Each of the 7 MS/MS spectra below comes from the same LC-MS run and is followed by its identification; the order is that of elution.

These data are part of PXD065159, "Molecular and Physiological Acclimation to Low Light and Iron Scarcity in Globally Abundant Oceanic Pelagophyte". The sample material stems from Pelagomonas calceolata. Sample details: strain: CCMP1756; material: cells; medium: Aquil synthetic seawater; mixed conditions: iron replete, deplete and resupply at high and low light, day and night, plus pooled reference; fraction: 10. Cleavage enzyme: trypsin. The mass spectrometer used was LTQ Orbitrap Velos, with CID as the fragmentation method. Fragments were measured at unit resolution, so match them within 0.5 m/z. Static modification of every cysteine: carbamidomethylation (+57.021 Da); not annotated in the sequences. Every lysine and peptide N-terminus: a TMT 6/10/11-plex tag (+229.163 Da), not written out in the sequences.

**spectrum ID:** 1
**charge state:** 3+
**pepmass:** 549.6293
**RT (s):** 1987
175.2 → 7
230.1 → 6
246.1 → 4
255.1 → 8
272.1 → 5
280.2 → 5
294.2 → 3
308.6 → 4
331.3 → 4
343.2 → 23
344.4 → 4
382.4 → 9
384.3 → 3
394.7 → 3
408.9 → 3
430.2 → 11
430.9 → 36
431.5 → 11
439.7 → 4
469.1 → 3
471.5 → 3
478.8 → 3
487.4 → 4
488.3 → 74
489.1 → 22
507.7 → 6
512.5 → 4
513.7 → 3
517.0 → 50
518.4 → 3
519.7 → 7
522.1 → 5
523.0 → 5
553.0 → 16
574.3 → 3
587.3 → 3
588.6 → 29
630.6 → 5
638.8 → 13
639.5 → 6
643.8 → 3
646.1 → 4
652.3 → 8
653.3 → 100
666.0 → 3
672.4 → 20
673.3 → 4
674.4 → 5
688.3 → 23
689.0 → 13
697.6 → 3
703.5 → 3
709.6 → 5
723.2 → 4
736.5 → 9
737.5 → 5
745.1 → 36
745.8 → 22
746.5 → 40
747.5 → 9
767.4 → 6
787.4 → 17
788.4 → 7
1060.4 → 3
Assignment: KTGDDEAEAPR
Confidence in the match: secure
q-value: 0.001
Protein match: ATP-dependent RNA helicase (PECAL_2P29630, A0A8J2X0W5)
Fragment matches: 175.2 [y1] | 343.2 [y3] | 430.9 [b4++] | 488.3 [b5++] | 553.0 [b6++] | 587.3 [b1] | 588.6 [b7++] | 653.3 [b8++] | 672.4 [y6] | 673.3 [y6 isotope] | 688.3 [b9++ or b2] | 787.4 [y7] | 788.4 [y7 isotope] | 1060.4 [y10]

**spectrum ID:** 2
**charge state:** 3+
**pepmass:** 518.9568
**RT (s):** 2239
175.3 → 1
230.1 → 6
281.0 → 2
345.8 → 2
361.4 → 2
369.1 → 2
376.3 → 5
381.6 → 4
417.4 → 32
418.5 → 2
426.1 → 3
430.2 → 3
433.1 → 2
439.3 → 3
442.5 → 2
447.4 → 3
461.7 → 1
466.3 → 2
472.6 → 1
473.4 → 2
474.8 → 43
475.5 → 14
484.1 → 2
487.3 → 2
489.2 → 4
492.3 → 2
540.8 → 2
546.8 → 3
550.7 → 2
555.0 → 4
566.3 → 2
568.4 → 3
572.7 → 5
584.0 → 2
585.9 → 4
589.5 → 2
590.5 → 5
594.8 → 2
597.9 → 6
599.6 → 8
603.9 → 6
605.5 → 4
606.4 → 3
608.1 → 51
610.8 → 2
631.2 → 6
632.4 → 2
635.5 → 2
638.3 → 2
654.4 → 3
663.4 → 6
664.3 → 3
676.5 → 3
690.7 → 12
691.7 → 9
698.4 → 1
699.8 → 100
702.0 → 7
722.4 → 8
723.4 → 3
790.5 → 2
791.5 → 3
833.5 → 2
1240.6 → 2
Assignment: MKDDCAK
Confidence in the match: probable
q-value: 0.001
Fragment matches: 376.3 [y1] | 417.4 [b3++] | 430.2 [y2-NH3] | 447.4 [y2] | 474.8 [b4++] | 555.0 [b5++] | 597.9 [y6++] | 690.7 [a2] | 722.4 [y4] | 723.4 [y4 isotope]

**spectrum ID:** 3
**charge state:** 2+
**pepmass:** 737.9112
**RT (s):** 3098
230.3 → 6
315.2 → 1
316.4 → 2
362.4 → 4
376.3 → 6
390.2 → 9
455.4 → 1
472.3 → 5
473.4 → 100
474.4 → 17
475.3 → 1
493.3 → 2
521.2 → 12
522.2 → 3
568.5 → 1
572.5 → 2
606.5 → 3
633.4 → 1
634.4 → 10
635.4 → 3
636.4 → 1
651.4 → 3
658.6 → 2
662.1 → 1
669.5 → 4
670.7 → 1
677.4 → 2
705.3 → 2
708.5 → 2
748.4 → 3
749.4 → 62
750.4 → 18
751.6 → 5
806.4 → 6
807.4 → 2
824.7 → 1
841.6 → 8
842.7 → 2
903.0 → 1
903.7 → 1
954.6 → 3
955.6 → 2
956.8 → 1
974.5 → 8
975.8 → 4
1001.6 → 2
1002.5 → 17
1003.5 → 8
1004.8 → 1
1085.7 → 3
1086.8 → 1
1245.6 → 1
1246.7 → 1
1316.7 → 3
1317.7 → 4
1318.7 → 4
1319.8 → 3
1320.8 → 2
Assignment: CMIDGPVPK
Confidence in the match: secure
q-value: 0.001
Protein match: Large ribosomal subunit protein eL14 domain-containing protein (PECAL_4P05390, A0A8J2SUJ1)
Fragment matches: 362.4 [a1] | 376.3 [y1] | 390.2 [b1] | 473.4 [y2] | 474.4 [y2 isotope] | 493.3 [a2] | 521.2 [b2] | 522.2 [b2 isotope] | 572.5 [y3] | 634.4 [b3] | 635.4 [b3 isotope] | 651.4 [y4-H2O] | 669.5 [y4] | 670.7 [y4 isotope] | 749.4 [b4] | 750.4 [b4 isotope] | 806.4 [b5] | 807.4 [b5 isotope] | 841.6 [y6] | 842.7 [y6 isotope] | 954.6 [y7] | 955.6 [y7 isotope] | 974.5 [a7] | 1002.5 [b7] | 1003.5 [b7 isotope] | 1085.7 [y8] | 1086.8 [y8 isotope]

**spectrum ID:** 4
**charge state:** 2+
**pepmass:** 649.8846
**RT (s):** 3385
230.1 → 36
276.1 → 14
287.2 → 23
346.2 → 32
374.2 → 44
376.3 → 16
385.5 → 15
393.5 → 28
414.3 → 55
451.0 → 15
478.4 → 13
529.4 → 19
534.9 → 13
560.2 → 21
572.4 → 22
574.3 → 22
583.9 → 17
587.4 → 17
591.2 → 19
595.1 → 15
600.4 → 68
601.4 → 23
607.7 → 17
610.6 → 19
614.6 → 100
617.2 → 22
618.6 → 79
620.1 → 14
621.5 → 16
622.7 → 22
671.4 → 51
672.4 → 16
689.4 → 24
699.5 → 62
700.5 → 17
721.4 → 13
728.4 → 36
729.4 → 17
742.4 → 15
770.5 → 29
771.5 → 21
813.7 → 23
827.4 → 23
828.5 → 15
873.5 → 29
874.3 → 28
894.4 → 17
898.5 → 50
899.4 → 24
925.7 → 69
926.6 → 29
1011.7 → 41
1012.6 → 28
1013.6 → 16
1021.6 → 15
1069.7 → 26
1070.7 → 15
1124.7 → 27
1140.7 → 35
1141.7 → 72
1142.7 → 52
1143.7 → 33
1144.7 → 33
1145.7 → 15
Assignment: GSPEAVGALLR
Confidence in the match: secure
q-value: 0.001
Fragment matches: 287.2 [b1] | 346.2 [a2] | 374.2 [b2] | 529.4 [y5] | 572.4 [a4] | 600.4 [b4] | 601.4 [b4 isotope] | 671.4 [b5] | 672.4 [b5 isotope] | 699.5 [y7] | 700.5 [y7 isotope] | 770.5 [b6] | 827.4 [b7] | 828.5 [y8] | 898.5 [b8] | 899.4 [b8 isotope] | 925.7 [y9] | 926.6 [y9 isotope] | 1011.7 [b9] | 1012.6 [y10] | 1013.6 [y10 isotope] | 1124.7 [b10]

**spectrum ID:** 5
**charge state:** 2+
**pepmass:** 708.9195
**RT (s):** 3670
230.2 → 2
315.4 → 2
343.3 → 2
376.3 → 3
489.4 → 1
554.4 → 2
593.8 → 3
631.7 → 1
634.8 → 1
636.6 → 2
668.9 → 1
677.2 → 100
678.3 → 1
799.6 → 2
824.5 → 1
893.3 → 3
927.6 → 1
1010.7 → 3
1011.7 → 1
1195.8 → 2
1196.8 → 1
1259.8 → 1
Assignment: IM[+15.9949]QYFIK
Confidence in the match: probable
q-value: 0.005
Fragment matches: 315.4 [a1] | 343.3 [b1] | 376.3 [y1] | 489.4 [y2] | 636.6 [y3]

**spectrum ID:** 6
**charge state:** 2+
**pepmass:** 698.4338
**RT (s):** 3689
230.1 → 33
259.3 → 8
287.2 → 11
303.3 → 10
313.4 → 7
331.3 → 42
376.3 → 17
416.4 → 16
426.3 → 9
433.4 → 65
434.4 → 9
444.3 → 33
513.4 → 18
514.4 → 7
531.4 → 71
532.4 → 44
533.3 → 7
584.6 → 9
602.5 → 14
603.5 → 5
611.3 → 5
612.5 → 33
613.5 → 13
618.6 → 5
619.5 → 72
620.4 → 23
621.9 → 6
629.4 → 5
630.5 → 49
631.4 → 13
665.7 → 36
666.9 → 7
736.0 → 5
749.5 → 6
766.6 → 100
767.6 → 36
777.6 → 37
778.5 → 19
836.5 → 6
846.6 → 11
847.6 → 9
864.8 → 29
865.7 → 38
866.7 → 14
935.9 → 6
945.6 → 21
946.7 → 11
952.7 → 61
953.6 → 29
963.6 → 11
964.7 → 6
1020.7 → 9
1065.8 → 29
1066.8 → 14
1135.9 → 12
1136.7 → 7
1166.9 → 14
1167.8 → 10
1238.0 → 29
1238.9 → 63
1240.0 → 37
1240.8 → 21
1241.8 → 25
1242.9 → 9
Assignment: TISVFSVGK
Confidence in the match: secure
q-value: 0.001
Protein match: Aminotransferase class I/classII large domain-containing protein (PECAL_2P01930, A0A8J2SDP4)
Fragment matches: 303.3 [a1] | 331.3 [b1] | 376.3 [y1] | 416.4 [a2 or y2-NH3] | 426.3 [b2-H2O] | 433.4 [y2] | 434.4 [y2 isotope] | 444.3 [b2] | 513.4 [b3-H2O] | 531.4 [b3] | 602.5 [a4 or y4-NH3] | 612.5 [b4-H2O] | 613.5 [b4-H2O isotope] | 619.5 [y4] | 620.4 [y4 isotope] | 630.5 [b4] | 631.4 [b4 isotope] | 766.6 [y5] | 767.6 [y5 isotope] | 777.6 [b5] | 778.5 [b5 isotope] | 846.6 [b6-H2O] | 865.7 [y6] | 866.7 [y6 isotope] | 945.6 [b7-H2O] | 946.7 [b7-H2O isotope] | 952.7 [y7] | 953.6 [y7 isotope] | 963.6 [b7] | 964.7 [b7 isotope] | 1020.7 [b8] | 1065.8 [y8] | 1066.8 [y8 isotope]

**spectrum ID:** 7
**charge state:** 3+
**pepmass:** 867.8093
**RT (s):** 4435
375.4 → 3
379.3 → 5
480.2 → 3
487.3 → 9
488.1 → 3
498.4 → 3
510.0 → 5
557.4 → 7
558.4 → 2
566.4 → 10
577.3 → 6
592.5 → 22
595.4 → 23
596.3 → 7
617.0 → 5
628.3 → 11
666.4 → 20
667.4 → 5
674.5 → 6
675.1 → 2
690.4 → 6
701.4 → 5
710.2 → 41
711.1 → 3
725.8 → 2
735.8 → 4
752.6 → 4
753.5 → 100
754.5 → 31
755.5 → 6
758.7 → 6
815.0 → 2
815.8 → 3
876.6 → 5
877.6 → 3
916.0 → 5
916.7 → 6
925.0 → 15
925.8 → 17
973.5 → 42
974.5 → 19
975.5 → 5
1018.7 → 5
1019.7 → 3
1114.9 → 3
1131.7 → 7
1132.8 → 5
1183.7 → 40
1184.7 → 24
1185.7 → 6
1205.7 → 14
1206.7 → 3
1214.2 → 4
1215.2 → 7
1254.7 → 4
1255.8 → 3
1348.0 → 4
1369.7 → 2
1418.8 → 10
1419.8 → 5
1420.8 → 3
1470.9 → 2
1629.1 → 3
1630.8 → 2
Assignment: LDVPVPPALTDAPLPWDEASIR
Confidence in the match: secure
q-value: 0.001
Protein match: C2H2-type domain-containing protein (PECAL_2P15390, A0A8J2SB26)
Fragment matches: 487.3 [y8++] | 557.4 [b3] | 566.4 [b9++] | 592.5 [y10++] | 628.3 [y11++] | 674.5 [b11++] | 690.4 [y6] | 710.2 [b12++] | 735.8 [y13++] | 753.5 [b5] | 754.5 [b5 isotope] | 758.7 [b13++] | 815.0 [b14++] | 916.0 [y17-H2O++] | 925.0 [y17++] | 973.5 [y8] | 1018.7 [b8] | 1019.7 [b8 isotope] | 1131.7 [b9] | 1132.8 [b9 isotope] | 1183.7 [y10] | 1184.7 [y10 isotope] | 1214.2 [b21++] | 1254.7 [y11] | 1255.8 [y11 isotope] | 1369.7 [y12] | 1418.8 [b12] | 1419.8 [b12 isotope] | 1470.9 [y13] | 1629.1 [b14]